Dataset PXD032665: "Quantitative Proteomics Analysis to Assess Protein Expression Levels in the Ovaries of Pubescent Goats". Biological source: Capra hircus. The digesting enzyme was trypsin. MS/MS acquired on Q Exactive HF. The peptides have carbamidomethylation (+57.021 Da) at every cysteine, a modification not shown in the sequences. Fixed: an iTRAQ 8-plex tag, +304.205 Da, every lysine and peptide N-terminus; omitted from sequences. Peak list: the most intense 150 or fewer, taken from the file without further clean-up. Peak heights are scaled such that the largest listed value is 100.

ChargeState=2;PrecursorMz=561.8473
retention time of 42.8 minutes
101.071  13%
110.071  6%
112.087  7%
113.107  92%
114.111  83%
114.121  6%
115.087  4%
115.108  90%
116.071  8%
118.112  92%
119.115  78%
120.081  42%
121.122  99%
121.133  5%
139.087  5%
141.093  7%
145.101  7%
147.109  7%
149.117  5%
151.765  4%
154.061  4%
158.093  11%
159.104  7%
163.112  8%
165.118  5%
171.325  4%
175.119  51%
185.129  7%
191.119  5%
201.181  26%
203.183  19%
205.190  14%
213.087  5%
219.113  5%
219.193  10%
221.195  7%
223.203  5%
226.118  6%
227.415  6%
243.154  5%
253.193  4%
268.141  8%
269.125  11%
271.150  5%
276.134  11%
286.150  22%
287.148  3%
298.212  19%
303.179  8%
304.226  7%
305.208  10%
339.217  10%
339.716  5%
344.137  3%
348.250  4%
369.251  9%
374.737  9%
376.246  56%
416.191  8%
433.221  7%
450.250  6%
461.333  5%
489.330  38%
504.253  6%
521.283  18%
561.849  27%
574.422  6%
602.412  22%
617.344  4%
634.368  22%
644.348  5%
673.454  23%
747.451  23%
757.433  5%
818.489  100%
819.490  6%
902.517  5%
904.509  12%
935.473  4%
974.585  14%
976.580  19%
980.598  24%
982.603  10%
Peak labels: 175.119 = y1+ | 303.179 = y2+ | 450.250 = y3+ | 521.283 = y4+ | 634.368 = y5+ | 747.451 = y6+ | 376.246 = b1+ | 489.330 = b2+ | 602.412 = b3+ | 673.454 = b4+ | 158.093 = y1-NH3+ | 286.150 = y2-NH3+ | 433.221 = y3-NH3+ | 504.253 = y4-NH3+ | 617.344 = y5-NH3+ | 348.250 = a1+ | 461.333 = a2+ | 574.422 = a3+ | 561.849 = p++ | 298.212 = LLA internal | 101.071 = imm(Q) | 112.087 = imm(R-NH3) | 113.107 = reporter ion | 114.111 = reporter ion | 114.121 = reporter ion | 115.108 = reporter ion | 118.112 = reporter ion | 119.115 = reporter ion | 121.122 = reporter ion
Best candidate: ALLAFQR
Reliability: 99%
Mods: only the fixed ones | Molecular formula: C45[13C]7H87N14[15N]O12 | Calculated monoisotopic mass: 1121.6864 Da | Cleavages seen: 6 of 6 | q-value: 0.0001 | Residues the ladder does not order: none